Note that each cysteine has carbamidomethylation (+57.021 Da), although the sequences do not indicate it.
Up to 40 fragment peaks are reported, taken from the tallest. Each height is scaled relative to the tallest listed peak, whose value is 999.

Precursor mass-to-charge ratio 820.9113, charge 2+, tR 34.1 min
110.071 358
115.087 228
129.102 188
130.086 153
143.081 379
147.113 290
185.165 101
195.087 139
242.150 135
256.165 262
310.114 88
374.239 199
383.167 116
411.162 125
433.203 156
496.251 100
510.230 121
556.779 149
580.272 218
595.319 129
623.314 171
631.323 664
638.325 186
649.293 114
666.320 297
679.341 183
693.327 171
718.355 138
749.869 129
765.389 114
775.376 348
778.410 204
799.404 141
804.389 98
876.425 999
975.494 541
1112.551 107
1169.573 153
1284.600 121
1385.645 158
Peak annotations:
147.113,y1+ +K
374.239,y4+ +GGI
631.323,y6+ +PC
718.355,y7+ +S
775.376,y8+ +G
876.425,y9+ +T
975.494,y10+ +V
1112.551,y11+ +H
556.779,y11++
1169.573,y12+ +G
1284.600,y13+ +D
1385.645,y14+ +T
693.327,y14++
749.869,y15++ +I
143.081,b1+ +(+43.01)-V
256.165,b2+ +I
666.320,b6+
765.389,b7+ +V
129.102,y1-H2O+
130.086,y1-NH3+
115.087,a1+
638.325,a6+
195.087,int. GH
310.114,int. DGH
411.162,int. TDGH
110.071,immonium H
Possible peptides:
- (+43.01)-VITDGHVTGSPCGGIK | firm
Modifications: carbamylation on the N-terminus
Chemical formula: C68H113N21O24S
Theoretical neutral mass: 1639.7988 Da
Explained intensity: 77%
Taxon: Homo sapiens
Neutral mass: 1639.808 Da
Order taken from the database: P11-C12, G13-I15

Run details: Sample: Homo sapiens. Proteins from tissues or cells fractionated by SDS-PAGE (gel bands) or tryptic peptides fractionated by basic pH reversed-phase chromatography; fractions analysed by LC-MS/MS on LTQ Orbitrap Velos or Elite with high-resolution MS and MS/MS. Sample details: clinical group: histologically normal; time: adult; material: lung; extract: basic reversed-phase peptide fractionation; method: basic reversed-phase fractionation, LTQ Orbitrap Velos; fraction: 03. Fragmentation was carried out by HCD.